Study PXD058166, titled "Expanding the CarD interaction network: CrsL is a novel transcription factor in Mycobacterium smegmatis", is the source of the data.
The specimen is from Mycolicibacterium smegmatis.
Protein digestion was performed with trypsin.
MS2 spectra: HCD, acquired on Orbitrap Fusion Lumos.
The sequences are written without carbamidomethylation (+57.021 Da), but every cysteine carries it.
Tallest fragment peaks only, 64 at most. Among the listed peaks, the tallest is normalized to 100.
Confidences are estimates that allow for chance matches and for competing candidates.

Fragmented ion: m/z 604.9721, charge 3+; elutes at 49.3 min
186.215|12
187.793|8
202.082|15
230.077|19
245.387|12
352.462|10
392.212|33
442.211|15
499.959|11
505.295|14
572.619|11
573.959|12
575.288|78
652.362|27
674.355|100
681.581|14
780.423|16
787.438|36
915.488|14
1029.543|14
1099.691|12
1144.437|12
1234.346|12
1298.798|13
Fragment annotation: y_5+ = 575.288 | y_6+ = 674.355 | y_7+ = 787.438 | y_8+ = 915.488 | y_9+ = 1029.543 | b_2+ = 230.077 | a_2+ = 202.082 | internal PMVN = 442.211
Assignment: NDPMVNINQLVANNTR [probable, 90%]
PTMs: none | Elemental formula: C74H125N25O26S | Calculated monoisotopic mass: 1811.8948 Da | Precursor error: -0.2 ppm | Share of listed intensity explained: 56% | Bonds covered: 6 of 15 | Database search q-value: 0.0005 | Measured neutral mass: 1811.894 Da